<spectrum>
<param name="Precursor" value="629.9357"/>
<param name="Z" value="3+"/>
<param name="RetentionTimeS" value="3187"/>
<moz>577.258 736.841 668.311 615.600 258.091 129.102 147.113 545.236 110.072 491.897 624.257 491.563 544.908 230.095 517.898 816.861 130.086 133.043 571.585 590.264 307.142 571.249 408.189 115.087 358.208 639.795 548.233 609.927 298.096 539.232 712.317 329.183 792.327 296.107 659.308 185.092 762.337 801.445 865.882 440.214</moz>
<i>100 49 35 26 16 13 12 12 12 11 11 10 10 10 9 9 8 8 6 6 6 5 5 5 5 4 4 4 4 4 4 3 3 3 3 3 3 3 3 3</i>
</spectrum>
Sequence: (+43.01)-DPC(+57.02)HGVTC(+57.02)RPQETC(+57.02)K
Probability correct: 99%
PTMs: carbamylation on the N-terminus, carbamidomethylation on C3, carbamidomethylation on C8 and carbamidomethylation on C14; Formula: C73H118N26O27S3; Calculated monoisotopic mass: 1886.7822 Da; Organism: Homo sapiens; Neutral mass: 1886.785 Da; Stretches of unproven order: T7-R9, P10-E12
What each peak is: immonium H = 110.072 | y_1-H2O = 129.102 | y_1-NH3 = 130.086 | immonium C(cam) = 133.043 | y_1 = 147.113 | y_2 = 307.142 | y_3 = 408.189 | y_12 3+ = 491.563 | y_12 3+ iso1 = 491.897 | y_13 3+ = 544.908 | y_14 3+ = 577.258 | y_9 2+ = 590.264 | p-NH3 3+ = 624.257 | y_10 2+ = 639.795 | y_11-H2O 2+ = 659.308 | y_11 2+ = 668.311 | y_12 2+ = 736.841 | y_6 = 762.337 | y_13 2+ = 816.861

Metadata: The sample was prepared from Homo sapiens. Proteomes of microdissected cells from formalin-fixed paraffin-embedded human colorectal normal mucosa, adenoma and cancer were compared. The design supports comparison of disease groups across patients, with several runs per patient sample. Sample conditions: material: colorectal tissue, microdissected cells (FFPE); clinical group: normal mucosa. The peptides come from proteins digested with trypsin. Dissociation method: HCD.